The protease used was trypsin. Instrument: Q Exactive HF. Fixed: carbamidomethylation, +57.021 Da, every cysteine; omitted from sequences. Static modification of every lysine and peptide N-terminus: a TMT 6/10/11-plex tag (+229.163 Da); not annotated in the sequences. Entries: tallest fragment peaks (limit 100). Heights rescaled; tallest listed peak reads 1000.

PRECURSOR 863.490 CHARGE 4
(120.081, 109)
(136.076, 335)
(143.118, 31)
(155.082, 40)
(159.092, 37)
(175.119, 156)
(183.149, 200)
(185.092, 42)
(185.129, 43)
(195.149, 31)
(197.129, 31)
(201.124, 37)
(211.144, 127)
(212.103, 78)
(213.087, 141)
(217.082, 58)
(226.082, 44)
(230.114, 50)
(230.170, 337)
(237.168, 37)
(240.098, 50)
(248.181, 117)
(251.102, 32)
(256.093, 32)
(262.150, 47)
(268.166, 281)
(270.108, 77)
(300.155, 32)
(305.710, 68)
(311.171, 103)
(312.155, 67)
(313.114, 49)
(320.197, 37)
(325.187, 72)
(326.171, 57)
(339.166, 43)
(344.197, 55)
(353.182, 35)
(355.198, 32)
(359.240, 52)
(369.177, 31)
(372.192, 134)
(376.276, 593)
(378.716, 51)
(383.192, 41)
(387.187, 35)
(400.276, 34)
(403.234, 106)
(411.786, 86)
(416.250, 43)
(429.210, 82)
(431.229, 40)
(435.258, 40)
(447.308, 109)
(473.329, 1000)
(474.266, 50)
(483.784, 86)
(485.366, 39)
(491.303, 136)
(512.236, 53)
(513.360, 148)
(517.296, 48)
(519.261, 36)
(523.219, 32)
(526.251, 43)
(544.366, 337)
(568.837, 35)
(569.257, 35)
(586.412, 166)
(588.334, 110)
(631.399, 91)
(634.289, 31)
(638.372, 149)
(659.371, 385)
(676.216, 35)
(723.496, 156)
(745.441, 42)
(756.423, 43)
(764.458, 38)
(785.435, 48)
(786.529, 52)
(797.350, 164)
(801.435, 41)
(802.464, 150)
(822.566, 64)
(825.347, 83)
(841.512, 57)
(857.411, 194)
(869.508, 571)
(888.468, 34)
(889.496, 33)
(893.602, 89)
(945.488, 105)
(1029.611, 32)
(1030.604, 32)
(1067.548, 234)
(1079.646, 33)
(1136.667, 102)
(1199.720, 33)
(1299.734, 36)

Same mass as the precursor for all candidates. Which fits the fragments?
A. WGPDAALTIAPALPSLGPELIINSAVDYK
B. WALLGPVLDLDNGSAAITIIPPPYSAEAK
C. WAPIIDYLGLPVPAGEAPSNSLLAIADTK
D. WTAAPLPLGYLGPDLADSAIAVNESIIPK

(D)

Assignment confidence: confident, 99%
Assignments:
Imm-Y	136.076
Imm-W	159.092
whole tag	230.170
y2++	237.168
internal-PLG	268.166
internal-GPD	270.108
internal-DLA	300.155
internal-PDL	326.171
y1	376.276
internal-LGPD	383.192
internal-LADS	387.187
b1	416.250
internal-PLGY	431.229
y2	473.329
internal-PDLAD	512.236
b2	517.296
y3	586.412
b3	588.334
b4	659.371
b5	756.423
y5	786.529
a6	841.512
b6	869.508
y7	1029.611
b8	1079.646
b9	1136.667
y9	1199.720
b10	1299.734